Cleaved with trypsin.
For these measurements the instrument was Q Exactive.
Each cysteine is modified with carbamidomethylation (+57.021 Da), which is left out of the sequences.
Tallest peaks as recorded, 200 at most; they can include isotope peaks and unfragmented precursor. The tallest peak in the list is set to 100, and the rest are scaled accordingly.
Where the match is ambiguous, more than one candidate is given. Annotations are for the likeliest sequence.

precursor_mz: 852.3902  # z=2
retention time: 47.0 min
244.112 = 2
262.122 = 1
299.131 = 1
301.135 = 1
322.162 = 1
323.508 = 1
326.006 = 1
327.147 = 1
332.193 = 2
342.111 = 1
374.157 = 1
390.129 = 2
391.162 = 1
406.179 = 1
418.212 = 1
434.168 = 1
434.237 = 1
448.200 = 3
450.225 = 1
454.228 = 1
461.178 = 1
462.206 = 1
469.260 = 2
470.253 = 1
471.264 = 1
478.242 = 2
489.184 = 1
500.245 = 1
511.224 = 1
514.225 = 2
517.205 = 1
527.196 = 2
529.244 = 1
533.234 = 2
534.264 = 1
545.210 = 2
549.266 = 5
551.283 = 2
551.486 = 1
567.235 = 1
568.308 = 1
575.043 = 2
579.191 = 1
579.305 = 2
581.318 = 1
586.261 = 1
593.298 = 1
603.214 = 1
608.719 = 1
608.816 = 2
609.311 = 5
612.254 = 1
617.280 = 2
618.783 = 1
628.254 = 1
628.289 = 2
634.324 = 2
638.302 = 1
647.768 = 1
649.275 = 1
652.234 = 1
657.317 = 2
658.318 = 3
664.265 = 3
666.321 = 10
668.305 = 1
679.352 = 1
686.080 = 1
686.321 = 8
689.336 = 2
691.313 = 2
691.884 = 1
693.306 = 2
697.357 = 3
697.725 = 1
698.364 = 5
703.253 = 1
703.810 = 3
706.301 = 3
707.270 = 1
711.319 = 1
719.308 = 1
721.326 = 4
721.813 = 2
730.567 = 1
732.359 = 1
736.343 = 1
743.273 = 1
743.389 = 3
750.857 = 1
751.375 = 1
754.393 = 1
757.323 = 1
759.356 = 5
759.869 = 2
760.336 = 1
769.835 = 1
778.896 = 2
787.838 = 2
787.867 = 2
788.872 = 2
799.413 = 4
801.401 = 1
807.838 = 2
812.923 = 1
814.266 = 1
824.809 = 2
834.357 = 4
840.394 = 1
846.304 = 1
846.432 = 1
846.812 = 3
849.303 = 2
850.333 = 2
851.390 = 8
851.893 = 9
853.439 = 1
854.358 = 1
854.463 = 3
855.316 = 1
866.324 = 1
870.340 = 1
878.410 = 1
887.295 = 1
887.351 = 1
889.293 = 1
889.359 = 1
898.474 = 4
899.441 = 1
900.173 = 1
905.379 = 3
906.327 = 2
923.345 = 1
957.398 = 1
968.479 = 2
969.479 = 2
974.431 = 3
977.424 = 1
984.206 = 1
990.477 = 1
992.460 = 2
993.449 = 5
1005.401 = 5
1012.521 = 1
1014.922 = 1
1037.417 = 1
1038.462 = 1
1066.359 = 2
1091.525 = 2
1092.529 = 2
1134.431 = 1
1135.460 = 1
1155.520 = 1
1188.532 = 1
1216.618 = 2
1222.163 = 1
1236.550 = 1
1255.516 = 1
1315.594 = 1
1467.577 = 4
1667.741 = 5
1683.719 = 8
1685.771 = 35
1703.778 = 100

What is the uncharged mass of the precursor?
1702.766 Da, the result of (m/z minus 1.00728) times 2.

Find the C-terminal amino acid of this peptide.
It is arginine (R).

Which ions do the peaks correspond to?
y4 (434.237) | y5 (549.266) | y6 (686.321) | y7 (799.413) | y8 (898.474) | y9 (1012.521) | y11 (1216.618) | y11²⁺ (608.816) | y12²⁺ (666.321) | y13²⁺ (759.356) | y14²⁺ (787.867) | b5 (545.210) | b8 (905.379) | b10 (1155.520) | b13²⁺ (721.813) | y6-H2O (668.305) | y12-H2O²⁺ (657.317) | y13-NH3²⁺ (750.857) | b5-H2O (527.196) | b8-H2O (887.351) | a5 (517.205) | precursor (1703.778)

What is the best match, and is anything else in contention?
EGWN[Deamidated]GFNVIHDTASR, confident, 98%

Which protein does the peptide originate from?
Uncharacterized protein (CHLRE_12g535950v5, A8IVJ7), residues 520 to 534; it is shared, with other genes numbering 1.

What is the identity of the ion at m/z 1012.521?
m/z 1012.521: y9, the last 9 residues (NVIHDTASR), charge 1+.

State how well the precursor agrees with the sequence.
The calculated m/z comes out at 852.3923, for an error of -2.4 ppm.

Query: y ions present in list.
y4, y5, y6, y7, y8, y9, y11, y12, y13 and y14.